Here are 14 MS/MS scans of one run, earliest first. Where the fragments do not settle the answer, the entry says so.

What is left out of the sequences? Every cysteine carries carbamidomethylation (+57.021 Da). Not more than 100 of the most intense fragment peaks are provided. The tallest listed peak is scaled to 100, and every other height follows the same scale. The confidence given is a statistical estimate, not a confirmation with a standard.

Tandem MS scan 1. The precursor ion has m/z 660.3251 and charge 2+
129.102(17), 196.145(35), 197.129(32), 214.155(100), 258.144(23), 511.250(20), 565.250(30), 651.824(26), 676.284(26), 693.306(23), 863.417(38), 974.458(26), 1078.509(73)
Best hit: QISQAVQSSDEK
Match confidence: very likely, 90%
Other contenders: n/a
Backbone bonds with an ion: 4 of 11; From protein: RPA32a (RPA32a, K4CCP1); Location: 46-57; Precursor neutral mass: 1318.636 Da
Identified fragments:
565.250: y5
693.306: y6 +Q
863.417: y8 +AV
1078.509: y10 +SQ
129.102: y1-18
258.144: y2-18
676.284: y6-17
974.458: y9-17
511.250: b5-17
214.155: a2
651.824: prec-17^2

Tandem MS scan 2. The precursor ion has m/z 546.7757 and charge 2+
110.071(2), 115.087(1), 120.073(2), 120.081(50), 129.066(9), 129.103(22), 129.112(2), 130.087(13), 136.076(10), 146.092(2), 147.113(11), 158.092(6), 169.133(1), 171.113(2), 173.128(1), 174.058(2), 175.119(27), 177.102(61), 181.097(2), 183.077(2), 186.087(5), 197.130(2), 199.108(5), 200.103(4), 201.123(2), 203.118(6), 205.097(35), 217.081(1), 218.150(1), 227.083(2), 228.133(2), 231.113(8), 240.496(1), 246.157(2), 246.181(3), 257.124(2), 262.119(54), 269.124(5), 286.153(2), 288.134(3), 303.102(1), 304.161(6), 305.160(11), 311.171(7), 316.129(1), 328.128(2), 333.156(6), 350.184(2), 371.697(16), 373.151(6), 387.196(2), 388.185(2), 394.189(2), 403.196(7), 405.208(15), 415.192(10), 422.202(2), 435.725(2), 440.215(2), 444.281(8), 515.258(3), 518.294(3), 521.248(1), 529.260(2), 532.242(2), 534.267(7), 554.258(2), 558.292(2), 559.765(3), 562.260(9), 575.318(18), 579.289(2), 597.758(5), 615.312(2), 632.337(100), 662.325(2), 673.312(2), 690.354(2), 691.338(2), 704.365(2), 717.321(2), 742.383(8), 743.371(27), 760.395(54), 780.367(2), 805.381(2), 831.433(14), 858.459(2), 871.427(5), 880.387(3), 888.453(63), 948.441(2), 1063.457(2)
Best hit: GFGAQGGLTER
Match confidence: near certain, 99%
Other contenders: n/a
Backbone bonds with an ion: 9 of 10; From protein: PII-like protein (GLB1, Q6T2D2); Location: 105-115; Precursor neutral mass: 1091.537 Da
Identified fragments:
175.119: y1 +R
304.161: y2 +E
405.208: y3 +T
518.294: y4 +L
575.318: y5 +G
632.337: y6 +G
760.395: y7 +Q
831.433: y8 +A
888.453: y9 +G
205.097: b2 +GF
262.119: b3 +G
333.156: b4 +A
158.092: y1-17
286.153: y2-18
387.196: y3-18
388.185: y3-17
558.292: y5-17
615.312: y6-17
742.383: y7-18
743.371: y7-17
371.697: y7-18^2
871.427: y9-17
435.725: y9-18^2
177.102: a2
305.160: a4
129.066: internal-GA
171.113: internal-GL
186.087: internal-QG
200.103: internal-AQ
228.133: internal-GGL
257.124: internal-GAQ
120.081: F immonium
129.112: R immonium

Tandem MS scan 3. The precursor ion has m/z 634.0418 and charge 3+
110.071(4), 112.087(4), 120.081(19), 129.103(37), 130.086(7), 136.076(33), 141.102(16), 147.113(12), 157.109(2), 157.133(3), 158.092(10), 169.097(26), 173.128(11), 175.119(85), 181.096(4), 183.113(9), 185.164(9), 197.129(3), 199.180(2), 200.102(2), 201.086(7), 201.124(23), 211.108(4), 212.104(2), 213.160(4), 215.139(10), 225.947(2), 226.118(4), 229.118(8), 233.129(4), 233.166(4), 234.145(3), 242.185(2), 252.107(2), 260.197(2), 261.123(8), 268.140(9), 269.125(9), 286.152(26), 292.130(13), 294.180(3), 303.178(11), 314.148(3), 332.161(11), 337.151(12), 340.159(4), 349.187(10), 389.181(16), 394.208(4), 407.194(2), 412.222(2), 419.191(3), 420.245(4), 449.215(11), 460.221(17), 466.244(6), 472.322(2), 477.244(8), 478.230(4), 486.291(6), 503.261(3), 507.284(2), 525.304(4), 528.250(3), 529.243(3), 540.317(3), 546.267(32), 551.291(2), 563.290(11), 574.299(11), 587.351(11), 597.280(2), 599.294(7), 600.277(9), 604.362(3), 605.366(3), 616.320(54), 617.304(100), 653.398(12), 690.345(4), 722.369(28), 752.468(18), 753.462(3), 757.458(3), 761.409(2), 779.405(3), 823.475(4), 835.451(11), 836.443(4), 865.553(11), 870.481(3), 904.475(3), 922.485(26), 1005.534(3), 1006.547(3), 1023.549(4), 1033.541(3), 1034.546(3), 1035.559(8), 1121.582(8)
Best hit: VLKPGGTVLLSLSSQSVSK
Match confidence: near certain, 99%
Other contenders: n/a
Backbone bonds with an ion: 10 of 18; Precursor neutral mass: 1899.104 Da
Identified fragments:
147.113: y1 +K
234.145: y2 +S
420.245: y4 +SV
722.369: y7 +SSQ
835.451: y8 +L
922.485: y9 +S
213.160: b2 +VL
653.398: b7
752.468: b8 +V
865.553: b9 +L
129.103: y1-18
130.086: y1-17
904.475: y9-18
185.164: a2

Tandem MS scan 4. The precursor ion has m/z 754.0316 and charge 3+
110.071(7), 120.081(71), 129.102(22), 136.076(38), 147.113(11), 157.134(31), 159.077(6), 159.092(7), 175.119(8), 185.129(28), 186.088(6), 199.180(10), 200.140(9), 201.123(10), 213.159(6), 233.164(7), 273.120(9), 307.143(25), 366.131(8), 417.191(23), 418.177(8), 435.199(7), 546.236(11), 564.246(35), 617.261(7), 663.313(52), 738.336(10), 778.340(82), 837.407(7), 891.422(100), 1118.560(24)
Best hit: IASTYSDVFSANILDVEQCK
Match confidence: near certain, 99%
Other contenders: n/a
Backbone bonds with an ion: 11 of 19; From protein: Neutral leucine aminopeptidase, chloroplastic (LapN, Q42876); Location: 279-298; Precursor neutral mass: 2259.073 Da
Identified fragments:
147.113: y1 +K
307.143: y2 +C
435.199: y3 +Q
564.246: y4 +E
663.313: y5 +V
778.340: y6 +D
891.422: y7 +L
1118.560: y9 +NI
185.129: b2 +IA
738.336: b7
837.407: b8 +V
129.102: y1-18
417.191: y3-18
418.177: y3-17
546.236: y4-18
157.134: a2
159.077: internal-AS
186.088: internal-AN
273.120: internal-SAN
366.131: internal-YSD
120.081: F immonium
136.076: Y immonium

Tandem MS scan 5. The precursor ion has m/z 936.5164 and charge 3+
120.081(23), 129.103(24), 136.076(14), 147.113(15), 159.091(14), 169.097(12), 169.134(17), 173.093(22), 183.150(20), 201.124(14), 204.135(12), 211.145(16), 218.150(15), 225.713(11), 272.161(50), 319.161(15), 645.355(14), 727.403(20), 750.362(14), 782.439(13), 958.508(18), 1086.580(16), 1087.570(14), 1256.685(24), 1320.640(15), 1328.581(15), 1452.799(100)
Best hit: TAVVTANAETVAVQPVGIQEAINAEIAK
Match confidence: very likely, 90%
Other contenders: n/a
Backbone bonds with an ion: 8 of 27; From protein: Phosphoacetylglucosamine mutase (A0A3Q7HS64); Location: 597-624; Precursor neutral mass: 2806.527 Da
Identified fragments:
147.113: y1 +K
218.150: y2 +A
645.355: y6
1086.580: y10
1256.685: y12 +GI
1452.799: y14 +PV
173.093: b2 +TA
272.161: b3 +V
129.103: y1-18
201.124: y2-17

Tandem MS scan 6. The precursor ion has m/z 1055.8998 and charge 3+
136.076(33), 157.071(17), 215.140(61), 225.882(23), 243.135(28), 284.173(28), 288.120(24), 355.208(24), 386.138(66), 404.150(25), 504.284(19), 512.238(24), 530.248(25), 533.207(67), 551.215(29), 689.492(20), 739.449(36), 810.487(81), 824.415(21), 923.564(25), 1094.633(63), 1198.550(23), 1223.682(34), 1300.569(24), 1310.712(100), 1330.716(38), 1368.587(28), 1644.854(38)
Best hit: EISAELQAKPDLIIGNYSEGNLAASLLAHK
Match confidence: very likely, 90%
Other contenders: n/a
Backbone bonds with an ion: 11 of 29; Precursor neutral mass: 3164.678 Da
Identified fragments:
284.173: y2 +HK
355.208: y3 +A
739.449: y7
810.487: y8 +A
923.564: y9 +L
1094.633: y11 +GN
1223.682: y12 +E
1310.712: y13 +S
1644.854: y16 +GNY
243.135: b2 +EI
530.248: b5 +SAE
512.238: b5-18
824.415: b8-18
215.140: a2
288.120: internal-SAE
136.076: Y immonium

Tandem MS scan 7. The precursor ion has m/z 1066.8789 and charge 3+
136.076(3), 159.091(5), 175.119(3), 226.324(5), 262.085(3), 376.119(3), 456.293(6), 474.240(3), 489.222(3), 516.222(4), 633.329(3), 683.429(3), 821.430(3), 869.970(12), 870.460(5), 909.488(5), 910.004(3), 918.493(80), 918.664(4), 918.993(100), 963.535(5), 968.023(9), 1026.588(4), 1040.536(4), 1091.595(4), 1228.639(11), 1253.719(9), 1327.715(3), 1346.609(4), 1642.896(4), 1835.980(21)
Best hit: WGSNAFQNM[Oxidation]LVVPPGSGIVHQVNLEYLGR
Match confidence: very likely, 90%
Other contenders: n/a
Backbone bonds with an ion: 10 of 28; From protein: Aconitate hydratase (LOC101254008, A0A3Q7HBK4); Location: 260-288; Precursor neutral mass: 3197.615 Da
Identified fragments:
175.119: y1 +R
963.535: y8
1091.595: y9 +Q
1228.639: y10 +H
1327.715: y11 +V
821.430: y15^2
869.970: y16^2 +P
1835.980: y17 +P
918.493: y17^2
968.023: y18^2 +V
516.222: b5
909.488: y17-18^2
1346.609: b12-17
262.085: internal-NM[Oxidation]
474.240: internal-NM[Oxidation]LV
136.076: Y immonium
159.091: W immonium
918.993: y17^2 M+1

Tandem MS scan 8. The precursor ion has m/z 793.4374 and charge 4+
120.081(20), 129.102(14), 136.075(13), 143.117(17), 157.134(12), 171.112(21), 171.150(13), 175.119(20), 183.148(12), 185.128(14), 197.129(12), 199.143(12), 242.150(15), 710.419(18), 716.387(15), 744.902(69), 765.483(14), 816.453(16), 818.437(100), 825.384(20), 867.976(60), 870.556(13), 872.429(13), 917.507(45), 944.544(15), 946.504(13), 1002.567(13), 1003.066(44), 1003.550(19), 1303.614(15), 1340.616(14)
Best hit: GIALNLENENVGIVVFGSDTAIKEGDLVKR
Match confidence: very likely, 90%
Other contenders: n/a
Backbone bonds with an ion: 11 of 29; Precursor neutral mass: 3169.720 Da
Identified fragments:
175.119: y1 +R
816.453: y7
944.544: y8 +K
716.387: y13^2
744.902: y14^2 +G
818.437: y15^2 +F
867.976: y16^2 +V
917.507: y17^2 +V
1002.567: y19^2 +GI
171.112: b2 +GI
242.150: b3 +A
143.117: a2
157.134: internal-IA-28
171.150: internal-VV-28
185.128: internal-IA
199.143: internal-VV
120.081: F immonium

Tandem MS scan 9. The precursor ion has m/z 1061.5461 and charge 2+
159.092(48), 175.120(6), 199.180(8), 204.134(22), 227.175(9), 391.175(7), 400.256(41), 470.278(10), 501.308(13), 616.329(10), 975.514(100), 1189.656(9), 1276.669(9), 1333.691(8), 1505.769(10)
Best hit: IIWGFGDGSTIPVYDTPVGK
Match confidence: near certain, 99%
Other contenders: n/a
Backbone bonds with an ion: 11 of 19; From protein: cyanoalanine nitrilase (LOC101266793, A0A3Q7JPE6); Location: 165-184; Precursor neutral mass: 2121.078 Da
Identified fragments:
204.134: y2 +GK
400.256: y4 +PV
501.308: y5 +T
616.329: y6 +D
975.514: y9 +PVY
1189.656: y11 +TI
1276.669: y12 +S
1333.691: y13 +G
1505.769: y15 +GD
227.175: b2 +II
470.278: b4 +WG
199.180: a2
391.175: internal-WGF
159.092: W immonium

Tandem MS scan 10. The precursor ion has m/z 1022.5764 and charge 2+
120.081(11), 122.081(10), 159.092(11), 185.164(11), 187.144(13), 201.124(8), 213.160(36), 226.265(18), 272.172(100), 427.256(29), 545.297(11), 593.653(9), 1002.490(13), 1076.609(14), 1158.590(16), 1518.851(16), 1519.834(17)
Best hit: IVVDVGAGSGILSLFAAQAGAK
Match confidence: toss-up, 60%
Other contenders: n/a
Precursor neutral mass: 2043.138 Da
Identified fragments:
545.297: y6
1076.609: y11
213.160: b2 +IV
427.256: b4 +VD
201.124: y2-17
185.164: a2
120.081: F immonium

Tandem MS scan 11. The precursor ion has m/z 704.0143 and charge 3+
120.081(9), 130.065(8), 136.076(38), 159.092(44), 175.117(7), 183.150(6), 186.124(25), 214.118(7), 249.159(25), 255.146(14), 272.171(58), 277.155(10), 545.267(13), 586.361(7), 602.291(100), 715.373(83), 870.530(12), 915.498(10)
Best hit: YLDSLSGLWCTVLGGSEPR
Match confidence: very likely, 90%
Other contenders: n/a
Backbone bonds with an ion: 7 of 18; From protein: Gamma aminobutyrate transaminase 2 (GABA-TP2, Q84P53); Location: 45-63; Precursor neutral mass: 2109.021 Da
Identified fragments:
175.117: y1 +R
272.171: y2 +P
545.267: y5 +GSE
602.291: y6 +G
715.373: y7 +L
915.498: y9 +TV
277.155: b2 +YL
255.146: y2-17
249.159: a2
136.076: Y immonium
159.092: W immonium

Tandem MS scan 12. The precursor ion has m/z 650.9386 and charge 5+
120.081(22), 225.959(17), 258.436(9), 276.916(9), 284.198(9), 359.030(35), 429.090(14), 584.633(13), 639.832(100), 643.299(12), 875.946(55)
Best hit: KESSGGPWQFIGLLPLFDPPRHDSAETIR
Match confidence: toss-up, 60%
Other contenders: n/a
Precursor neutral mass: 3249.657 Da
Identified fragments:
639.832: y11^2
875.946: y15^2
643.299: b7
284.198: internal-IGL
120.081: F immonium

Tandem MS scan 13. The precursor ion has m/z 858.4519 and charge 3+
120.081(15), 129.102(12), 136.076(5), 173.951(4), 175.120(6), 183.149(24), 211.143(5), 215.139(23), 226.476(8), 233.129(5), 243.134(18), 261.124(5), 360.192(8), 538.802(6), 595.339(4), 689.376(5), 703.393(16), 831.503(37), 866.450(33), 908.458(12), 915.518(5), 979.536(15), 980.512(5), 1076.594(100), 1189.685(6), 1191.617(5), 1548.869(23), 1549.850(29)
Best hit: IEGSTFDFKPYVLPIYNAIMVR
Match confidence: very likely, 90%
Other contenders: n/a
Backbone bonds with an ion: 8 of 21; From protein: Cullin-associated NEDD8-dissociated protein 1 (A0A3Q7F9Q3); Location: 574-595; Precursor neutral mass: 2572.334 Da
Identified fragments:
175.120: y1 +R
703.393: y6
866.450: y7 +Y
979.536: y8 +I
1076.594: y9 +P
538.802: y9^2
1189.685: y10 +L
595.339: y10^2
1548.869: y13 +PYV
243.134: b2 +IE
1191.617: b21-17^2
215.139: a2
183.149: internal-LP-28
211.143: internal-LP
233.129: internal-PY-28
261.124: internal-PY
360.192: internal-PYV
120.081: F immonium
136.076: Y immonium

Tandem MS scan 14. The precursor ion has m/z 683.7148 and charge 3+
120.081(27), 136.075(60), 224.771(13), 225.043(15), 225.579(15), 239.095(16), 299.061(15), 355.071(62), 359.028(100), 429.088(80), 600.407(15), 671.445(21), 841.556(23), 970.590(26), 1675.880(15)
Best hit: VGYIAYPSEVEGLAVQLLK
Match confidence: toss-up, 60%
Other contenders: n/a
Precursor neutral mass: 2048.123 Da
Identified fragments:
600.407: y5
671.445: y6 +A
841.556: y8 +GL
970.590: y9 +E
136.075: Y immonium

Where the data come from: The material is from Solanum lycopersicum. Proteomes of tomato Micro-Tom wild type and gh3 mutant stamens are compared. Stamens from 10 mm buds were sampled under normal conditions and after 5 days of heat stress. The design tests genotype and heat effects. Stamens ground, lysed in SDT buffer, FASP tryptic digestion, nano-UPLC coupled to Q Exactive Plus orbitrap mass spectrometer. Sample details: strain: Micro-Tom; material: stamens from 10 mm floral buds. Digestion was done with trypsin.